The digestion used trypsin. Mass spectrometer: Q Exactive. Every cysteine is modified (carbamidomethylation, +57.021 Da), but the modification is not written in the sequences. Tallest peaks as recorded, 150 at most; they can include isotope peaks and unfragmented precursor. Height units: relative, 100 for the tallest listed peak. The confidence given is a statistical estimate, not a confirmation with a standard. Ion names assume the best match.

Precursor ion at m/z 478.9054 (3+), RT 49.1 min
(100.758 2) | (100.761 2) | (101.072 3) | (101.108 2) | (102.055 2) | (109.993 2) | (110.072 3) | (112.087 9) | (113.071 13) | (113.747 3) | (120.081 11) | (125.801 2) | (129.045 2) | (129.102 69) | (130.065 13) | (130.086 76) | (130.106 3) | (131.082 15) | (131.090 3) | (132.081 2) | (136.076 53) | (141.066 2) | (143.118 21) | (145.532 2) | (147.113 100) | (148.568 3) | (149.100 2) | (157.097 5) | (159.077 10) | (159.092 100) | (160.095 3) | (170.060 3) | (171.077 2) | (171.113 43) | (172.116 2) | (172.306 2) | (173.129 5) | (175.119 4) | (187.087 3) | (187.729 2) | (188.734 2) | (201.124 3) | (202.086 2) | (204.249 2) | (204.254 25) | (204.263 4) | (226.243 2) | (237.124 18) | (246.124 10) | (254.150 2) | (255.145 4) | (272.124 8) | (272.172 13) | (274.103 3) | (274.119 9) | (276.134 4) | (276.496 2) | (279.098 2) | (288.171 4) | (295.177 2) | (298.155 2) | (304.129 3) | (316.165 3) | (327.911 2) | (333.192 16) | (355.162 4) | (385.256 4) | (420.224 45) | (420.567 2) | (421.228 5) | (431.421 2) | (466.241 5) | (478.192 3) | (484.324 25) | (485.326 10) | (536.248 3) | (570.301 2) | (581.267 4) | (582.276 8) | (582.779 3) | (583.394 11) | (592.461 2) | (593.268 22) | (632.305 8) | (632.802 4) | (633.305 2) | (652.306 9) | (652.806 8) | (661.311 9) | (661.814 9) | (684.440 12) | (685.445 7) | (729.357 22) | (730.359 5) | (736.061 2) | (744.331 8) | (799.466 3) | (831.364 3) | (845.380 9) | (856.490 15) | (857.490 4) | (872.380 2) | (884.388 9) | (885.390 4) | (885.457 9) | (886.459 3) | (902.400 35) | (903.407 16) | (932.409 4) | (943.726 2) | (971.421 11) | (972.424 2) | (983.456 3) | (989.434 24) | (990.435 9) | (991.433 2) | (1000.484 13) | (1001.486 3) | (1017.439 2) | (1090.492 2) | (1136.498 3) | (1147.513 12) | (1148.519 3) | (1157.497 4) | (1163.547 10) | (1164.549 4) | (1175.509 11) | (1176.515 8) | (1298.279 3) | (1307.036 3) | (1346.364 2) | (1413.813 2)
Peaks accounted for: 147.11 -> y1 +K | 333.19 -> y2 +W | 420.22 -> y3 +S | 632.31 -> y5 +PD | 729.36 -> y6 +P | 885.46 -> y7 +R | 1000.48 -> y8 +D | 1163.55 -> y9 +Y | 582.28 -> y9^2+ | 661.31 -> y11^2+ +GT | 171.11 -> b2 +IG | 129.10 -> y1-18 | 130.09 -> y1-17 | 316.17 -> y2-17 | 983.46 -> y8-17 | 652.31 -> y11-18^2+ | 254.15 -> b3-18 | 143.12 -> a2 | 131.08 -> internal GT-28 | 141.07 -> internal GT-18 | 159.08 -> internal GT | 246.12 -> internal SW-28 | 274.12 -> internal SW | 279.10 -> internal YD | 466.24 -> internal DRPP | 536.25 -> internal TYDR | 101.11 -> immonium K | 112.09 -> immonium R-17 | 136.08 -> immonium Y | 159.09 -> immonium W | 130.11 -> y1-18 13C | 131.09 -> y1-17 13C | 160.10 -> immonium W 13C | 172.12 -> b2 13C | 421.23 -> y3 13C | 582.78 -> y9^2+ 13C | 633.31 -> y5 13C | 652.81 -> y11-18^2+ 13C | 661.81 -> y11^2+ 13C | 730.36 -> y6 13C | 886.46 -> y7 13C | 1001.49 -> y8 13C | 1164.55 -> y9 13C
Peptide call: IGTYDRPPDSWK
Confidence: 99%
Modifications: none | Elemental formula: C65H95N17O20 | Theoretical neutral mass: 1433.6939 Da | Precursor error: +0.3 ppm | Explained intensity: 58% | Bond coverage: 10 of 11 | Order taken from the database: P8-D9